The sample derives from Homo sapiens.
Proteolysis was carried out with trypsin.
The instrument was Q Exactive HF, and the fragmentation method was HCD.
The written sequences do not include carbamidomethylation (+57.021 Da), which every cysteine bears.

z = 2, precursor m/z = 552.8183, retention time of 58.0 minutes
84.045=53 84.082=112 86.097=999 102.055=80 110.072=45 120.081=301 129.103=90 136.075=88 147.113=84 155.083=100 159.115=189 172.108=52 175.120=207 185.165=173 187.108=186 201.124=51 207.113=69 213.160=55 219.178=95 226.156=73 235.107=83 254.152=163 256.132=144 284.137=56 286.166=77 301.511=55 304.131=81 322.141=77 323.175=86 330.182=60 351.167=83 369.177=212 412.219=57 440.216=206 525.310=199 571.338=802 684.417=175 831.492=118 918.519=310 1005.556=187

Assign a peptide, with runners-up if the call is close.
VSSFLPWIR
Estimated confidence: 99%

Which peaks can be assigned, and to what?
86.10 imm. L/I; 120.08 imm. F; 159.12 a2; 175.12 y1; 187.11 b2; 207.11 internal SF-CO; 235.11 internal SF; 256.13 b3-H2O; 304.13 internal SSF-H2O; 322.14 internal SSF; 571.34 y4; 684.42 y5; 831.49 y6; 918.52 y7; 1005.56 y8

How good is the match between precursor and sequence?
With a calculated m/z of 552.8137, the error comes to +8.4 ppm.

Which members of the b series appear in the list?
b2.

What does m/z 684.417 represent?
Ion: y5. m/z: 684.417. Corresponds to the last 5 residues (LPWIR), charge 1+.

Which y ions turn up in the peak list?
y1, y4, y5, y6, y7 and y8.